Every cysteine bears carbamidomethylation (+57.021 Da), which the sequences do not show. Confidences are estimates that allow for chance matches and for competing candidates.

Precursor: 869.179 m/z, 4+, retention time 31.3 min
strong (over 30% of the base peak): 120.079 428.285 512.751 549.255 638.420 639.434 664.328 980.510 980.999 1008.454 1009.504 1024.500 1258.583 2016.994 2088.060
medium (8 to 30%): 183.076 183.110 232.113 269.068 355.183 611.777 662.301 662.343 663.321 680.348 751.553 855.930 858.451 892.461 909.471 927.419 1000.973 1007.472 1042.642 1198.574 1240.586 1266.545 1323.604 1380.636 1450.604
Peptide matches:
1) QMIHGITQDFSQAGPFSYNHGDYQIPLPLAK, probability 90%
Modifications: none
Chemical formula: C158H233N41O46S
Calculated mass: 3472.6874 Da
Backbone bonds with an ion: 11 of 30
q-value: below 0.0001
Order not shown by the fragments: Q1-I6, T7-Q8, F10-S11, P15-F16, S17-D22, Y23-I25, P26-L27, P28-K31
Assigned peaks:
- imm. F, 120.079
- a2, 232.113
- b3-18, 355.183
- y4, 428.285
- b9^2, 512.751
- b5-18, 549.255
- y6, 638.420
- b6-18, 662.343
- b6-17, 663.321
- b6, 680.348
- y15^2, 858.451
- b8, 909.471
- y17^2, 980.510
- b9-17, 1007.472
- b9, 1024.500
- y9, 1042.642
- b11-18, 1240.586
- b11, 1258.583
- y18, 2016.994
- y19, 2088.060

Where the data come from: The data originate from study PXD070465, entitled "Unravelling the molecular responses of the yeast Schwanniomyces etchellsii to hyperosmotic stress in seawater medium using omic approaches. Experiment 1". Enzymatic digestion was performed using trypsin. Run on TripleTOF 6600+.